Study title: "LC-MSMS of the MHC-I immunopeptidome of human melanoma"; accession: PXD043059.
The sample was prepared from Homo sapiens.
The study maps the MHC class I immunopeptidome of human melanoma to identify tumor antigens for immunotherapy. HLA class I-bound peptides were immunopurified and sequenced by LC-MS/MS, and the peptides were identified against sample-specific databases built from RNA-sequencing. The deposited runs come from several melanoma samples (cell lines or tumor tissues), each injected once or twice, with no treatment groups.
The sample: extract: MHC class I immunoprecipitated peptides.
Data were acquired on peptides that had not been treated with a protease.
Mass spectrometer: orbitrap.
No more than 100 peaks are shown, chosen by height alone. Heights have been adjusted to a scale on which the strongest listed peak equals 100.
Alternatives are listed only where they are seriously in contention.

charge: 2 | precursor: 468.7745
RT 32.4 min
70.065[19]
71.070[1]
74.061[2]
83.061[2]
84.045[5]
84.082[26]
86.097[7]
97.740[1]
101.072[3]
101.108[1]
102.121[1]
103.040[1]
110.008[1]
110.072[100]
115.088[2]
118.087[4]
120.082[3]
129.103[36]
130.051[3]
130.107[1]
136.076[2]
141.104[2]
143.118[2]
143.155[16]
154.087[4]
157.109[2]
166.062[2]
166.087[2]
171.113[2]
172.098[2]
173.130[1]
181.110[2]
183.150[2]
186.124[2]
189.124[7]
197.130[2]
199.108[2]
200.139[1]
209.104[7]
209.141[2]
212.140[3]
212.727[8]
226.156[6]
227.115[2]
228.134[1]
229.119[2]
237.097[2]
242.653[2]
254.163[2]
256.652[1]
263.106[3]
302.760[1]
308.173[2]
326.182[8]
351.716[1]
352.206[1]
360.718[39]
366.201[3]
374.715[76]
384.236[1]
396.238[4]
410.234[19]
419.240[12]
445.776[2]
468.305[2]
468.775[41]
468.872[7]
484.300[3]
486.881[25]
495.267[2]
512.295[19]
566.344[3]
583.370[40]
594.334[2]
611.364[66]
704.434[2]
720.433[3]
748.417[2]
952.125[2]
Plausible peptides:
1. RIGGQVHAV (0.99)
Elemental formula: C40H69N15O11 | Bond coverage: 5 of 8 | Source protein: Wings apart-like protein homolog (WAPL, Q7Z5K2) | Residues whose order the peaks leave open: R1-G4
Annotation:
  84.045 imm(Q-NH3)
  86.097 imm(L/I)
  101.072 imm(Q)
  110.072 imm(H)
  118.087 y1
  171.113 y2-H2O
  181.110 internal-HA-CO
  189.124 y2
  200.139 internal-QV-CO
  209.104 internal-HA
  228.134 internal-QV
  256.652 b5++
  308.173 y3-H2O
  326.182 y3
  366.201 b7-NH3++
  374.715 b7++
  384.236 b4
  410.234 b8++
  468.775 precursor++
  484.300 a5
  495.267 b5-NH3
  512.295 b5
  583.370 a6
  594.334 b6-NH3
  611.364 b6
  720.433 a7
  748.417 b7